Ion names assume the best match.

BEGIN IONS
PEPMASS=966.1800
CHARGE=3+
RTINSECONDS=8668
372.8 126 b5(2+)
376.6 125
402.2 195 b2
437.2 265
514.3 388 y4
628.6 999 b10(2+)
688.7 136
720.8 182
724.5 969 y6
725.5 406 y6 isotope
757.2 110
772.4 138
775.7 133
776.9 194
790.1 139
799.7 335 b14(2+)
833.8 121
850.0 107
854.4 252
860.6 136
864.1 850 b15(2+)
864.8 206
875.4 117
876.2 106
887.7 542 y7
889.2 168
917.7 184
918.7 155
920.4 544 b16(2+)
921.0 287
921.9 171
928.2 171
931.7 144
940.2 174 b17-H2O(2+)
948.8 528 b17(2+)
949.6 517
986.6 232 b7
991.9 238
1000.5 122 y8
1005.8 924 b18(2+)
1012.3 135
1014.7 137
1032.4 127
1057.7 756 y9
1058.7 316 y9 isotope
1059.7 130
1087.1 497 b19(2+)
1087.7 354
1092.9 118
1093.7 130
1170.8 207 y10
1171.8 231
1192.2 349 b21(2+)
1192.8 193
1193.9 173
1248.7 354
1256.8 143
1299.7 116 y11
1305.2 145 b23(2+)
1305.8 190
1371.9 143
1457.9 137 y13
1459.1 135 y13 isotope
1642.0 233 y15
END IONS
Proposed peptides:
1) (+229.16)-GDARDEIPGDLASAELGLYPIPELR [99%]
Mods: a TMT 6/10/11-plex tag on the N-terminus
Mass error: +0.0 ppm
Matched intensity: 59%
Bond coverage: 13 of 24
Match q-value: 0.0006
Precursor neutral mass: 2895.518 Da
Residues whose order the peaks leave open: G1-D2, A3-D5, E6-I7, P8-D10, L11-A12, S13-A14, P20-I21, P22-E23, L24-R25

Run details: Organism of origin: Paratrimastix pyriformis. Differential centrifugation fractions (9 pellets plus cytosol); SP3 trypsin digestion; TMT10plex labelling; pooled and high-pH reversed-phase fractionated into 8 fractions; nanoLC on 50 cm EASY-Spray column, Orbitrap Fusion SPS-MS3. Experimental condition: material: cells; tmt channels: differential centrifugation subcellular fractions (LOPIT). Digest: trypsin. Mass spectrometer Orbitrap Fusion, fragmentation CID. Fragments were measured at unit resolution, so match them within 0.5 m/z.